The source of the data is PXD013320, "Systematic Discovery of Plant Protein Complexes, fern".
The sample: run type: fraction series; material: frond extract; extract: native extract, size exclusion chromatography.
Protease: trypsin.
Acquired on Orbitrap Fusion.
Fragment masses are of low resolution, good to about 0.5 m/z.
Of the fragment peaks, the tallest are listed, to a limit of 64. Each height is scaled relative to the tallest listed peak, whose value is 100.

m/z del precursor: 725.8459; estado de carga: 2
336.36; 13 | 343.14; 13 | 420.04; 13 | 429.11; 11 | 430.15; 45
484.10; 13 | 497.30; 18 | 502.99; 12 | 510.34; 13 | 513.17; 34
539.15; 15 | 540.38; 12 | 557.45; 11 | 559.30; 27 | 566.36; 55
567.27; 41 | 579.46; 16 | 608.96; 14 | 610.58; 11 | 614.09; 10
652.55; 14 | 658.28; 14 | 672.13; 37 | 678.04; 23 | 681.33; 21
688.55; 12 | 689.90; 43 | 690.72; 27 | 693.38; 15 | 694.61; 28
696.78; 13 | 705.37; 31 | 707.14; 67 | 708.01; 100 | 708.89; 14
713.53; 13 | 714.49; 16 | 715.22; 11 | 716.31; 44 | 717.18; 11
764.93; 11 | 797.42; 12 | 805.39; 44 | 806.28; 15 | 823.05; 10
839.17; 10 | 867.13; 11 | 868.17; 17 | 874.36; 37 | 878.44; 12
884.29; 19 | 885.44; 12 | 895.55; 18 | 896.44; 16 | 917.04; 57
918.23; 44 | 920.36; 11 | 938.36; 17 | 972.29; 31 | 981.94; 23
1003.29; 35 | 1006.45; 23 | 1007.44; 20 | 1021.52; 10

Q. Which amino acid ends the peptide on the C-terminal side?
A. Residue: arginine (R).

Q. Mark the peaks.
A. y3 +PAR 343.14, y4 +S 430.15, y5 +E 559.30, y6 +V 658.28, y7 +M[Oxidation] 805.39, b10 1021.52, b9-18 874.36, y7 13C 806.28

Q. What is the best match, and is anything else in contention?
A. ESTGASIM[Oxidation]VESPAR - 99%